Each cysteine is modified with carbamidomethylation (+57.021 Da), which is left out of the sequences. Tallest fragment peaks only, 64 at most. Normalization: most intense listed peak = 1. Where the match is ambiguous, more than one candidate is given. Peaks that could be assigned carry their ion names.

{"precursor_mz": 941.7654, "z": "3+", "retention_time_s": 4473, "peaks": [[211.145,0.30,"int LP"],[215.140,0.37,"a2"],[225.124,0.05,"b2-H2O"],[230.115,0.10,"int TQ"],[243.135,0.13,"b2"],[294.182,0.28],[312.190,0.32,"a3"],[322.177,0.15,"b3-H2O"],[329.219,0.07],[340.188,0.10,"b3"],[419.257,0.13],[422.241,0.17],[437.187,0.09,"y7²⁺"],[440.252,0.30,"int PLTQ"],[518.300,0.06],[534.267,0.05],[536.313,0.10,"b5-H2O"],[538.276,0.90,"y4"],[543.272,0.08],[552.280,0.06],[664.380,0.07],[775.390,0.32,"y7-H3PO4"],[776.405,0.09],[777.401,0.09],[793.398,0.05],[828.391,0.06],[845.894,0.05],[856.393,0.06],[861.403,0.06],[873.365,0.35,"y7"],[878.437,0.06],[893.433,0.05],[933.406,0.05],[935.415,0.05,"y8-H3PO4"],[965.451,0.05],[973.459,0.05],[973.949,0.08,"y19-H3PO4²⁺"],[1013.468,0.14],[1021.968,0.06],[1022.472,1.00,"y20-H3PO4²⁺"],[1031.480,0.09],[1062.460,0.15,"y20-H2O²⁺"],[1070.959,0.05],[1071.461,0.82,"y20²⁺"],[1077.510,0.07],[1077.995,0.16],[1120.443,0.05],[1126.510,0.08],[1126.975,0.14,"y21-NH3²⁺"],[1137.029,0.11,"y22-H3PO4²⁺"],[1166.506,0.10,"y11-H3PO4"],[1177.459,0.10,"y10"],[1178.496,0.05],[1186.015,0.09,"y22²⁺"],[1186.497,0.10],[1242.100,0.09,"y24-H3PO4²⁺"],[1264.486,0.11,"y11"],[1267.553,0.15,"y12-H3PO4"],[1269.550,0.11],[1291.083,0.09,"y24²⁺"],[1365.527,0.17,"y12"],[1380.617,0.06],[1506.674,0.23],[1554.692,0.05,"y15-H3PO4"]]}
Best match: ELPLTQPPSAHSSITSGSCPGT(+79.97)PEMR(+6.02)
ID confidence: 99%
Modifications: phosphorylation on T22 and a heavy SILAC label on R26 | Elemental formula: C108[13C]6H186N33O44PS2 | Calculated monoisotopic mass: 2822.2712 Da | Matched intensity: 70% | Bonds covered: 9 of 25 | Protein match: Protein TANC2 (TANC2, Q9HCD6) | Neutral mass: 2822.274 Da | Order not shown by the fragments: E1-L2, T5-Q6, P7-I14, G17-C19, P20-T22, P23-R26

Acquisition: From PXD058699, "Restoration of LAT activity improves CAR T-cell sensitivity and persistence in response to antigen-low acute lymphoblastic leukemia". Sample origin: Homo sapiens. Sample details: strain: Jurkat (CD22BBz CAR clone) co-incubated with NALM6; material: cells; time: 15 min co-incubation; extract: phosphopeptides (TiO2 and Fe-NTA enrichment); fraction: high pH fraction 6. The protein sample was treated with trypsin for digestion. MS/MS on Q Exactive HF-X, fragmentation by HCD.